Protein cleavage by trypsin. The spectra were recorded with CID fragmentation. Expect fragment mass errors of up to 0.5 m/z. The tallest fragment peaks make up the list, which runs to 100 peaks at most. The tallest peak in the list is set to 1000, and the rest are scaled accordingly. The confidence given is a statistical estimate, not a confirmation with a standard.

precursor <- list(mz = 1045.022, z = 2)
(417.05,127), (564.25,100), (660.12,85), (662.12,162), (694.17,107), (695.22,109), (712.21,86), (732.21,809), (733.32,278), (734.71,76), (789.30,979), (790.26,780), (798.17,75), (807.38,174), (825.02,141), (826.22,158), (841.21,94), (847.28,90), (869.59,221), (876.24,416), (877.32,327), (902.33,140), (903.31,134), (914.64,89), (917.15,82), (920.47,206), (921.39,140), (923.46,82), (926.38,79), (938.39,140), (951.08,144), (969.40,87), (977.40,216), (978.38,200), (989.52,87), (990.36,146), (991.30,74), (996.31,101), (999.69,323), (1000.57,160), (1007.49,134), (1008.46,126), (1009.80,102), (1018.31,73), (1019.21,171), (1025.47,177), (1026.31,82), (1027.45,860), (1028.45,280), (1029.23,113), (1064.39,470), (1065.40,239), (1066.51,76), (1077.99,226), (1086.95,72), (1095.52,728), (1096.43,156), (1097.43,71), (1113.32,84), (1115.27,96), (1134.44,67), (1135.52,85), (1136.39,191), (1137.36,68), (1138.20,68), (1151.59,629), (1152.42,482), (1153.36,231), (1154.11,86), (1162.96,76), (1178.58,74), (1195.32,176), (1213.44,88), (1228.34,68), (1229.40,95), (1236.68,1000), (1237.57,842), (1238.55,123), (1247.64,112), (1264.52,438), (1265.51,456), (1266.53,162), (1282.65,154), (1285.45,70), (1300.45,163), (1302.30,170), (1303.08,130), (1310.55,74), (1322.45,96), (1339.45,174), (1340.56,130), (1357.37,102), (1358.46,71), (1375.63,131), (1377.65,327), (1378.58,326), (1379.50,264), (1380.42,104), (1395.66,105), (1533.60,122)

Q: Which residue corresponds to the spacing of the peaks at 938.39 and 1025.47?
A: A residue mass of 87.03, that of serine (S), matches the observed gap of 87.08.

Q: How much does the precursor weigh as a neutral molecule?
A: The calculation (m/z − 1.00728) × 2 returns 2088.029 Da.

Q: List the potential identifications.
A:
* TSYGFGVLLSSTSGPAFNAGR (99%)

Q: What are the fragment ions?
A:
ion	m/z
y4	417.05
y5	564.25
y7	732.21
y8	789.30
y9	876.24
y10	977.40
y11	1064.39
y12	1151.59
y13	1264.52
y14	1377.65
y16	1533.60
y18++	869.59
y19++	951.08
b7	712.21
b9	938.39
b10	1025.47
b12	1213.44
y12-NH3	1134.44
b7-H2O	694.17
b8-H2O	807.38
b9-H2O	920.47
b10-H2O	1007.49
y7 isotope	733.32
b9-H2O isotope	921.39
b10 isotope	1026.31
y11 isotope	1065.40
y12 isotope	1152.42
y14 isotope	1378.58